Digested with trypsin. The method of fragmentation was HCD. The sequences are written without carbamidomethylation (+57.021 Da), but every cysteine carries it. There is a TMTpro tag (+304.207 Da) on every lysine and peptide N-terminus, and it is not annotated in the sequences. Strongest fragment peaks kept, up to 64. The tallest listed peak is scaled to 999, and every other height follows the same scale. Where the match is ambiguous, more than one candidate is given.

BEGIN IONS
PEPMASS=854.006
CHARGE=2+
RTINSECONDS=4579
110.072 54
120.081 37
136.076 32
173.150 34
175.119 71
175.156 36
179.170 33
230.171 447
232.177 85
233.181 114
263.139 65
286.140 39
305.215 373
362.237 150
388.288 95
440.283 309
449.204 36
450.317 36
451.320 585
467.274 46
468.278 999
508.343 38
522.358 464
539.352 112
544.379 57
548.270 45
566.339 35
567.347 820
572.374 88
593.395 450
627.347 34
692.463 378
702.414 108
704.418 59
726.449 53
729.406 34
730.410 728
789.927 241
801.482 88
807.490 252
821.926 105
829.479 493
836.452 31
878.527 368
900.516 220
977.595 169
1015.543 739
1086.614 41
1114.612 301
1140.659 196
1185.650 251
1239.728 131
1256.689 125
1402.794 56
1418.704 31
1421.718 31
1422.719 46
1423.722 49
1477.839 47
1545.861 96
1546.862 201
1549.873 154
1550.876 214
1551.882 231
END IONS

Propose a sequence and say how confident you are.
YVYVADVAAK (99%)

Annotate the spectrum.
451.320 is y1; 522.358 is y2; 593.395 is y3; 692.463 is y4; 807.490 is y5; 878.527 is y6; 977.595 is y7; 1140.659 is y8; 1239.728 is y9; 468.278 is b1; 567.347 is b2; 730.410 is b3; 829.479 is b4; 900.516 is b5; 1015.543 is b6; 1114.612 is b7; 1185.650 is b8; 1256.689 is b9; 440.283 is a1; 539.352 is a2; 702.414 is a3; 801.482 is a4; 1086.614 is a7; 263.139 is internal VY; 286.140 is internal VAD; 449.204 is internal YVAD; 136.076 is imm. Y; 305.215 is intact tag